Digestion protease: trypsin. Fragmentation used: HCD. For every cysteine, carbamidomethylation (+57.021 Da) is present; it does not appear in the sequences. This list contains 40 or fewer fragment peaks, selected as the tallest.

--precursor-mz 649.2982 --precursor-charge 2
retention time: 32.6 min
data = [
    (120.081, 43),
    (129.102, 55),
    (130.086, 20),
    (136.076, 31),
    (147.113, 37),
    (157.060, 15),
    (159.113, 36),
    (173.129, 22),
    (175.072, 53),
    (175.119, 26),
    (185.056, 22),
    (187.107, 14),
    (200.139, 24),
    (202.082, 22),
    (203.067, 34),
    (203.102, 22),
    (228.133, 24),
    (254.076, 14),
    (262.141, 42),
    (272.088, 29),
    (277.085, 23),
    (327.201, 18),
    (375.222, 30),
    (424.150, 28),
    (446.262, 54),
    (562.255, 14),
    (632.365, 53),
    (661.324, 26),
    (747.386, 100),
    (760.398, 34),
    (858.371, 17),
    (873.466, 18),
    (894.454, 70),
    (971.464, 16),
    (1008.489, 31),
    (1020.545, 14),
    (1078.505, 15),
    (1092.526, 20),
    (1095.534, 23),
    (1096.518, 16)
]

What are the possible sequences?
DSSNFDSVALDK (prob. 0.99)

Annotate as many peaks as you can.
120.081,imm(F)
129.102,y1-H2O
130.086,y1-NH3
147.113,y1
159.113,SV-CO internal
175.072,a2
185.056,b2-H2O
187.107,SV internal
202.082,SN internal
203.067,b2
262.141,y2
272.088,b3-H2O
375.222,y3
446.262,y4
632.365,y6
747.386,y7
894.454,y8
1008.489,y9
1078.505,y10-NH3
1095.534,y10

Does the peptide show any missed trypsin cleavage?
Missed sites: 0.

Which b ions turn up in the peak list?
b2.

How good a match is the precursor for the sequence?
Theory gives m/z 649.2990; the error is then -1.2 ppm.

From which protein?
protein disulfide-isomerase (PDIL2-1, A0A2B4T1J6), residues 143 to 154.